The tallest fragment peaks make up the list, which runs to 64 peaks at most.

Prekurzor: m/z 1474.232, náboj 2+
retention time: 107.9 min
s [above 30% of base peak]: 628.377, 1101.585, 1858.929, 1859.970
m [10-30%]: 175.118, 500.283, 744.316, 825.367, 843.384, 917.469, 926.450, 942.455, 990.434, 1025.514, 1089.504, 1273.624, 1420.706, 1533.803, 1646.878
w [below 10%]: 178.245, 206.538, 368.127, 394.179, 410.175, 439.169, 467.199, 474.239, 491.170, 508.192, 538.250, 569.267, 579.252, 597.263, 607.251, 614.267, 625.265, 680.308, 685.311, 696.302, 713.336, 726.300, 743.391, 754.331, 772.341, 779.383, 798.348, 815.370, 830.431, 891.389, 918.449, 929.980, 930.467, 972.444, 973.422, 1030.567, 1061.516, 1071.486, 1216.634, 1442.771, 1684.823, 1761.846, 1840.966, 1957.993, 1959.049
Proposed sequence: FASAGYM(+15.99)VFVPDILFGDAISSDKPIDR
Estimated confidence: confident, 99%
PTMs: oxidation on M7
Formula: C135H203N31O41S
Monoisotopic mass: 2946.4473 Da
Observed mass: 2946.449 Da
Order not shown by the fragments: F1-Y6, P11-D12, P24-D26
Matched peaks:
  175.118 y1
  368.127 internal-GYM(+15.99)
  394.179 internal-M(+15.99)VF
  410.175 internal-YM(+15.99)V
  467.199 internal-GYM(+15.99)V
  500.283 y4
  569.267 a6
  579.252 b6-18
  597.263 b6
  628.377 y5
  680.308 b7-64
  726.300 b7-18
  743.391 y6
  744.316 b7
  815.370 a8
  825.367 b8-18
  830.431 y7
  843.384 b8
  917.469 y8
  929.980 y17(2+)
  972.444 b9-18
  990.434 b9
  1025.514 b10-64
  1030.567 y9
  1061.516 a10
  1071.486 b10-18
  1089.504 b10
  1101.585 y10
  1216.634 y11
  1273.624 y12
  1420.706 y13
  1533.803 y14
  1646.878 y15
  1840.966 y17-18
  1858.929 y17
  1957.993 y18

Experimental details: Conditions of this sample: organism: Saccharomyces cerevisiae. The peptides result from digestion with trypsin. Which fragmentation method? HCD.